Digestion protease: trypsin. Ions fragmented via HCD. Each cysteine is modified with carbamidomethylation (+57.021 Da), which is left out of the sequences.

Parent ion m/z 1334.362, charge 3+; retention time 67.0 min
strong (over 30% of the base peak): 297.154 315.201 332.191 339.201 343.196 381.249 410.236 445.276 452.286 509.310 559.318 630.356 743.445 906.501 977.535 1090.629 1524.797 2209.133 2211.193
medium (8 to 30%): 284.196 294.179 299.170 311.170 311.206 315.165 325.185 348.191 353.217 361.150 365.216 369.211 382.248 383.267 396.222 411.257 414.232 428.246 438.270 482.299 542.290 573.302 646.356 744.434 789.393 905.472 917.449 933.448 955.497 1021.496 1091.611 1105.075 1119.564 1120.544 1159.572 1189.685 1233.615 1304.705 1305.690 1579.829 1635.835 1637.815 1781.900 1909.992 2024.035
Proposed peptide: GSVVLAYSGGLDTSCILVWLKEQGYDVIAYLANIGQK
Est. probability: 90%
Molecular formula: C182H286N44O55S; Monoisotopic mass: 4000.0656 Da; Measured neutral mass: 4000.064 Da; Order taken from the database: G1-V4, L5-D12, T13-V18, W19-L20, E22-Q23, G24-Y25, G35-K37
Interpreted peaks: 332.191 = y3, 445.276 = y4, 559.318 = y5, 630.356 = y6, 743.445 = y7, 906.501 = y8, 977.535 = y9, 1090.629 = y10, 1189.685 = y11, 1304.705 = y12, 1524.797 = y14, 1781.900 = y16, 1909.992 = y17, 955.497 = y17(2+), 2209.133 = y19, 1105.075 = y19(2+), 343.196 = b4, 1119.564 = b12, 315.165 = y3-NH3, 428.246 = y4-NH3, 542.290 = y5-NH3, 1635.835 = y15-NH3, 325.185 = b4-H2O, 438.270 = b5-H2O, 509.310 = b6-H2O, 315.201 = a4, 284.196 = int. VLA, 299.170 = int. LAN, 348.191 = int. LAY, 361.150 = int. SCI, 383.267 = int. VVLA